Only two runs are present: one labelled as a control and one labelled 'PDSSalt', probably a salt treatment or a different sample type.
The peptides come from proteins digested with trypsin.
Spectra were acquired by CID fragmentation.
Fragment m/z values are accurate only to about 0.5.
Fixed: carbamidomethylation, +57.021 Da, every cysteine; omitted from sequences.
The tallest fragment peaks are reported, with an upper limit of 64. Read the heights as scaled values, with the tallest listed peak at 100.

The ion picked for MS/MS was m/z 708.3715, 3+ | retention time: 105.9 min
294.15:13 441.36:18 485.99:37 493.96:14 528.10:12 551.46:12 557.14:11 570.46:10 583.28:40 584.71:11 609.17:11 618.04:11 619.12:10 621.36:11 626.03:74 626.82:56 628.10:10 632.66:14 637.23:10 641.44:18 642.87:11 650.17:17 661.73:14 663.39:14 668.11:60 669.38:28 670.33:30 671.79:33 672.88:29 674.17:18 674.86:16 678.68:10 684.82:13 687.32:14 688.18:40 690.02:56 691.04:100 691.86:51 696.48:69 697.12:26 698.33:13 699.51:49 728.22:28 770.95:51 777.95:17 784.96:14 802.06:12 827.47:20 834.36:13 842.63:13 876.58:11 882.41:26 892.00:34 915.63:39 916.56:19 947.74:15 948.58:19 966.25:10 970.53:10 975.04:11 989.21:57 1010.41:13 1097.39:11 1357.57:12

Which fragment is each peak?
294.15 y2+; 441.36 y3+; 557.14 b10++; 583.28 b5+; 621.36 b11++; 668.11 y5+; 670.33 b6+ or y11++; 678.68 b12++; 728.22 b13++; 770.95 y13++; 777.95 b14++; 827.47 y14++; 882.41 y7+; 915.63 b16++; 989.21 b17++; 1010.41 y8+

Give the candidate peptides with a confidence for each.
DLLQLSNSELQDVVQFFK (99%)

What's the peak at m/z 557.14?
m/z 557.14 is labelled b10++, which refers to the first 10 residues (DLLQLSNSEL), charge 2+.

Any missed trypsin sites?
None were missed.

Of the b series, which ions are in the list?
b5, b10, b11, b12, b13, b14, b16 and b17.

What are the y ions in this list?
y2, y3, y5, y7, y8, y13 and y14.